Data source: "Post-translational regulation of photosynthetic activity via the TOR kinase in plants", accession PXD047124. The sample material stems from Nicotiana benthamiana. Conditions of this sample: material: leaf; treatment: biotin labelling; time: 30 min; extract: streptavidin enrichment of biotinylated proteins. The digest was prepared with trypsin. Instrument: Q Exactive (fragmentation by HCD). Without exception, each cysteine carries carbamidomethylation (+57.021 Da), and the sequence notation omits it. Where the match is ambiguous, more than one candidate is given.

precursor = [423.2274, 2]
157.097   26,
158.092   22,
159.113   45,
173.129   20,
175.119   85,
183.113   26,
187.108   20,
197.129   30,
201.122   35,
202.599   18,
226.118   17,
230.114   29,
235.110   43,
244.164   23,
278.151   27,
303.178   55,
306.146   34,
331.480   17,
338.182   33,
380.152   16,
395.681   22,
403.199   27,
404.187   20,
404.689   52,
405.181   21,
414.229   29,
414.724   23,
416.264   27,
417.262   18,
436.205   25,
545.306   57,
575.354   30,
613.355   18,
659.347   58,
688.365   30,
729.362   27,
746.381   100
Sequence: VSNELGAR (prob. 0.99)
Mods: none; Chemical formula: C34H60N12O13; Theoretical neutral mass: 844.4403 Da; Precursor mass error: -0.0 ppm; Share of listed intensity explained: 39%; Bond coverage: 6 of 7; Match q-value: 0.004; Observed mass: 844.440 Da
Ions assigned: 746.381 -> y7 | 175.119 -> y1 | 659.347 -> y6 | 545.306 -> y5 | 303.178 -> y3 | 159.113 -> a2 | 416.264 -> y4 | 158.092 -> y1-NH3 | 187.108 -> b2